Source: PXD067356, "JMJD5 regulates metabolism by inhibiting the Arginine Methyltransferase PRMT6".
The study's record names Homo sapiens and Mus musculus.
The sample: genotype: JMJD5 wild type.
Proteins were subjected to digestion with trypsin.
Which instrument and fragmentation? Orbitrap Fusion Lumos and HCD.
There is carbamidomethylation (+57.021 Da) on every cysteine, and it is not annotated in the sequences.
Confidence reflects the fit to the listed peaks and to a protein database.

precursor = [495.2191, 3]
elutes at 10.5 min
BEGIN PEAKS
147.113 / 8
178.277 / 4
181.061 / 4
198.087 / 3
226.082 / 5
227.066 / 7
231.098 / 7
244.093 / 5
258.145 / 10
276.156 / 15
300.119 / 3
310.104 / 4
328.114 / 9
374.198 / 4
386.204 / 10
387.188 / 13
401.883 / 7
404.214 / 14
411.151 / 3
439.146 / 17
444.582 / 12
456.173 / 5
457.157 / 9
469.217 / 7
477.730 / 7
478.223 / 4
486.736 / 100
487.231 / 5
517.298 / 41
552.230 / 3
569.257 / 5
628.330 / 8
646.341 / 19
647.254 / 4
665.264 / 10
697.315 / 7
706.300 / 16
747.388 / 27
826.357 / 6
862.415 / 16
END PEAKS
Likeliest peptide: NHGPDSGIGSDNGEK
Confidence: 0.90
Modifications: none
Formula: C58H90N20O26
Monoisotopic mass: 1482.6335 Da
Precursor error: +1.3 ppm
Explained intensity: 13%
Backbone bonds with an ion: 4 of 14
Residues the ladder does not order: N1-G7, G9-G13
Assignments: 147.113 -> y1, 276.156 -> y2, 706.300 -> y7, 665.264 -> b7, 258.145 -> y2-H2O, 647.254 -> b7-H2O
Apparently also in the isolation window: QDTELQEK/2 at m/z 495.74, with 244.093 -> b2, 404.214 -> y3, 517.298 -> y4, 646.341 -> y5, 747.388 -> y6, 862.415 -> y7